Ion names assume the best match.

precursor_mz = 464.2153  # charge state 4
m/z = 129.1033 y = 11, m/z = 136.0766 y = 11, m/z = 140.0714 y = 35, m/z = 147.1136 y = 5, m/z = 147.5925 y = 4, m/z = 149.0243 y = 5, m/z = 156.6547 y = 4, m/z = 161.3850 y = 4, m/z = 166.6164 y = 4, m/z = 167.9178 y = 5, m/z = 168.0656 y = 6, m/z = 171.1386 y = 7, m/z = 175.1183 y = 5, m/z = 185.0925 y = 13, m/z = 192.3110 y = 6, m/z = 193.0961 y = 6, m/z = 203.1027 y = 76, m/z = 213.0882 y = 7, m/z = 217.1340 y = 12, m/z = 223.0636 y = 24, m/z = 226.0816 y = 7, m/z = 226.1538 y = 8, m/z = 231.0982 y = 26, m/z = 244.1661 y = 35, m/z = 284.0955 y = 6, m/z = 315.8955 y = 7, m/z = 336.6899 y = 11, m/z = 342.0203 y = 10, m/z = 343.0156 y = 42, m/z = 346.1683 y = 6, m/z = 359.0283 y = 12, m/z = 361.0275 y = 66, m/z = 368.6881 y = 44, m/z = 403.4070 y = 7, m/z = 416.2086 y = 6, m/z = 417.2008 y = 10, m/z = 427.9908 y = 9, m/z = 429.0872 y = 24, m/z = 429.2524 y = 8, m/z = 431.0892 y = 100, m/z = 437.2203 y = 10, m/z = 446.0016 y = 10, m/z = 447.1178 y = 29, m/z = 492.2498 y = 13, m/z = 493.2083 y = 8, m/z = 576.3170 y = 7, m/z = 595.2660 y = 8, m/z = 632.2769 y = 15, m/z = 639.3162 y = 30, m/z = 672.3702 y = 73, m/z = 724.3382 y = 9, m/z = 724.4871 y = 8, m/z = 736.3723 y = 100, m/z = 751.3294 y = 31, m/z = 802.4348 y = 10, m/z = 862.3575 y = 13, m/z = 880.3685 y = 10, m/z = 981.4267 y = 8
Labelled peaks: 147.1136 -> y1, 244.1661 -> y2, 492.2498 -> y4, 639.3162 -> y5, 736.3723 -> y6, 368.6881 -> y6²⁺, 437.2203 -> y7²⁺, 231.0982 -> b2, 981.4267 -> b9, 129.1033 -> y1-H2O, 226.1538 -> y2-H2O, 672.3702 -> y6-CH4SO, 336.6899 -> y6-CH4SO²⁺, 213.0882 -> b2-H2O, 203.1027 -> a2, 417.2008 -> int HAAH, 136.0766 -> Imm-Y
Proposed sequence: TENGYHAAHHPFTM[Oxidation]PK [90%]
Matched intensity: 44%
Taxon: Helicobacter pylori

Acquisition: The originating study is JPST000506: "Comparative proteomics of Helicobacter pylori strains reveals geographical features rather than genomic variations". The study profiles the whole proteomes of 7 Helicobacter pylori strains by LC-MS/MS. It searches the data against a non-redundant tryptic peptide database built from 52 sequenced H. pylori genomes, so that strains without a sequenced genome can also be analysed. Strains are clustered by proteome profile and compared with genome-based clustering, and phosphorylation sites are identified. The sample: organism: Helicobacter pylori. For digestion, trypsin was used.